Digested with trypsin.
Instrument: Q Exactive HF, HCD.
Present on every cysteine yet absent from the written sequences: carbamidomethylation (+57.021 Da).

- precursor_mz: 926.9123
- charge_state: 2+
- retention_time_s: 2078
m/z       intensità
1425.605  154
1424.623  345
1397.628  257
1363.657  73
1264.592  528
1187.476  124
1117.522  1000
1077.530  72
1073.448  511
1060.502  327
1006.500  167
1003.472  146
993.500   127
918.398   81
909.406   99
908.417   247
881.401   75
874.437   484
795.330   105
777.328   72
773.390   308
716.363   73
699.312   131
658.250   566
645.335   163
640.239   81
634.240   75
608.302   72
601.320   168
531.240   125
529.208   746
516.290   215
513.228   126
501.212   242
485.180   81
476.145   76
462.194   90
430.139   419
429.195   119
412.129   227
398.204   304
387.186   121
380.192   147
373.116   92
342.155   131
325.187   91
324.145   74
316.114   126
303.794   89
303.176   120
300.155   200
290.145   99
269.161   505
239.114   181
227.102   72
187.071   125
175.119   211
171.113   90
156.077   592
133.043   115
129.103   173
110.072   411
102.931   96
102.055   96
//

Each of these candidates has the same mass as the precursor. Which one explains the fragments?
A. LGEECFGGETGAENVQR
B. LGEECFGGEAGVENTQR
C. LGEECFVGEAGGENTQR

LGEECFGGETGAENVQR, labeled A.

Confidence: near certain
Assigned peaks:
175.119  y1
303.176  y2
516.290  y4
645.335  y5
716.363  y6
773.390  y7
874.437  y8
1003.472  y9
1060.502  y10
1117.522  y11
1264.592  y12
1424.623  y13
777.328  y14++
171.113  b2
300.155  b3
429.195  b4
918.398  p-NH3++
316.114  int(GEE)
476.145  int(GEEC)
102.055  immonium E
133.043  immonium C(cam)